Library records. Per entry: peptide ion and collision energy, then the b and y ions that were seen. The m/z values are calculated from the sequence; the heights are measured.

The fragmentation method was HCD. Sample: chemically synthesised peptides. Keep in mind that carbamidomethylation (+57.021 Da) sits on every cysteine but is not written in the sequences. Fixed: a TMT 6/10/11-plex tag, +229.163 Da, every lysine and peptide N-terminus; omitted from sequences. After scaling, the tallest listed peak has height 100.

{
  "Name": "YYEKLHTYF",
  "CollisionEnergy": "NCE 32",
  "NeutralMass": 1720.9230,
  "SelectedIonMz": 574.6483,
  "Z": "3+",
  "peaks": [[166.086,6,"y1"],[329.150,6,"y2"],[393.234,2,"b1"],[521.802,26,"b4(2+)"],[556.297,1,"b2"],[567.256,2,"y4"],[578.344,100,"b5(2+)"],[646.874,38,"b6(2+)"],[685.339,2,"b3"],[697.398,10,"b7(2+)"]]
}

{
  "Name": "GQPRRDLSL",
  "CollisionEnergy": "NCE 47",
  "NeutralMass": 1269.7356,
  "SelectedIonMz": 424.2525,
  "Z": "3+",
  "peaks": [[132.102,59,"y1"],[219.134,19,"y2"],[287.192,98,"b1"],[334.706,21,"b4(2+)"],[412.756,10,"b5(2+)"],[415.250,100,"b2"],[470.270,3,"b6(2+)"],[512.303,14,"b3"],[526.812,2,"b7(2+)"],[603.346,3,"y5"],[668.404,8,"b4"]]
}

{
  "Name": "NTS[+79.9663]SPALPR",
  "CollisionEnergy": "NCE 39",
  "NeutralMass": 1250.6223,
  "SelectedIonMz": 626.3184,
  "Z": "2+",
  "peaks": [[175.119,73,"y1"],[272.172,100,"y2"],[344.213,65,"b1"],[385.256,16,"y3"],[445.261,24,"b2"],[456.293,5,"y4"],[553.346,70,"y5"],[640.378,56,"y6"],[699.291,4,"b4"],[867.381,12,"b6"]]
}

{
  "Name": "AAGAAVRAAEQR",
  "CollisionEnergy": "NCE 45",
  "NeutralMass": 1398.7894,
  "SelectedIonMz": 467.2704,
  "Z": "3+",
  "peaks": [[175.119,100,"y1"],[301.207,17,"b1"],[303.178,39,"y2"],[372.244,12,"b2"],[413.758,18,"b7(2+)"],[429.266,44,"b3"],[432.220,8,"y3"],[449.277,4,"b8(2+)"],[484.796,10,"b9(2+)"],[500.303,66,"b4"],[503.257,20,"y4"],[514.783,6,"y10(2+)"],[549.317,11,"b10(2+)"],[550.302,6,"y11(2+)"],[571.340,52,"b5"],[574.294,37,"y5"],[613.346,6,"b11(2+)"],[670.409,9,"b6"]]
}

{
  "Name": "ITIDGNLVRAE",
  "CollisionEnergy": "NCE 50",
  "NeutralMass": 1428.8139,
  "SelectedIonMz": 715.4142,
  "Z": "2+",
  "peaks": [[148.060,20,"y1"],[219.098,16,"y2"],[343.254,100,"b1"],[375.199,23,"y3"],[444.302,82,"b2"],[474.267,12,"y4"],[557.386,23,"b3"],[587.351,6,"y5"],[672.413,45,"b4"],[701.394,2,"y6"],[729.434,33,"b5"],[758.416,47,"y7"],[843.477,41,"b6"],[873.442,2,"y8"],[956.561,2,"b7"],[1087.574,2,"y10"]]
}

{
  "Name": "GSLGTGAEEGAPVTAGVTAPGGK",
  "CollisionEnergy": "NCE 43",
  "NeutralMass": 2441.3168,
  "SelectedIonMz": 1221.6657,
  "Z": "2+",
  "peaks": [[287.192,10,"b1"],[374.224,26,"b2"],[376.276,11,"y1"],[433.297,10,"y2"],[487.308,15,"b3"],[490.319,8,"y3"],[544.329,18,"b4"],[587.371,100,"y4"],[645.377,12,"b5"],[658.409,21,"y5"],[702.398,17,"b6"],[759.456,13,"y6"],[773.435,17,"b7"],[858.525,2,"y7"],[902.478,19,"b8"],[915.546,6,"y8"],[986.583,2,"y9"],[1031.521,14,"b9"],[1088.542,22,"b10"],[1159.579,22,"b11"],[1256.632,2,"b12"],[1283.752,2,"y12"],[1355.700,2,"b13"]]
}